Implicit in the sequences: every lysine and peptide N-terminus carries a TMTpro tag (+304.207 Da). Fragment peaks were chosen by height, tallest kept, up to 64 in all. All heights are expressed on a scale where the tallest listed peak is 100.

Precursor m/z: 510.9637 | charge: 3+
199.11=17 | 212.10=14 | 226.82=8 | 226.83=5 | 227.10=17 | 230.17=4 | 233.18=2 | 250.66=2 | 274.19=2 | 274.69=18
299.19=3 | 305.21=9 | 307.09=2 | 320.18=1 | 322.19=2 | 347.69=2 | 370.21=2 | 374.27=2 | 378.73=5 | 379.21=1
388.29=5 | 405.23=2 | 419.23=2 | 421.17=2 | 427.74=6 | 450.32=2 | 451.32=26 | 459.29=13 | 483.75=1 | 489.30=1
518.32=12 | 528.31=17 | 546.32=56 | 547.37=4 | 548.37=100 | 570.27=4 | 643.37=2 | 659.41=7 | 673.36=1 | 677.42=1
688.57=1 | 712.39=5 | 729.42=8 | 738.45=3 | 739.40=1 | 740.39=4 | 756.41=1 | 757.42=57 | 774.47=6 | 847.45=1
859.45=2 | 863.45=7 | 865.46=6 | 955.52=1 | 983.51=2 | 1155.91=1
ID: PGSPNPEPK
P(correct): 99%
Formula: C56[13C]14H113N13[15N]4O20
Monoisotopic mass: 1529.8699 Da
Cleavages seen: 7 of 8
From protein: Methyl-accepting chemotaxis protein (Bd3092, Q6MIQ9)
Location: 155-163
Taxon: Bdellovibrio bacteriovorus
Neutral mass: 1529.869 Da
Order not shown by the fragments: P1-G2
Fragment matches:
- 451.32: y1 +K
- 548.37: y2 +P
- 274.69: y2++
- 677.42: y3 +E
- 774.47: y4 +P
- 459.29: b2 +PG
- 546.32: b3 +S
- 643.37: b4 +P
- 757.42: b5 +N
- 983.51: b7 +PE
- 659.41: y3-H2O
- 378.73: y4-H2O++
- 528.31: b3-H2O
- 740.39: b5-NH3
- 374.27: a1
- 518.32: a3
- 729.42: a5
- 199.11: PE-CO internal
- 212.10: PN internal
- 227.10: PE internal
- 305.21: cleaved tag

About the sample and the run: Cleaved with trypsin. Recorded on Orbitrap Fusion Lumos.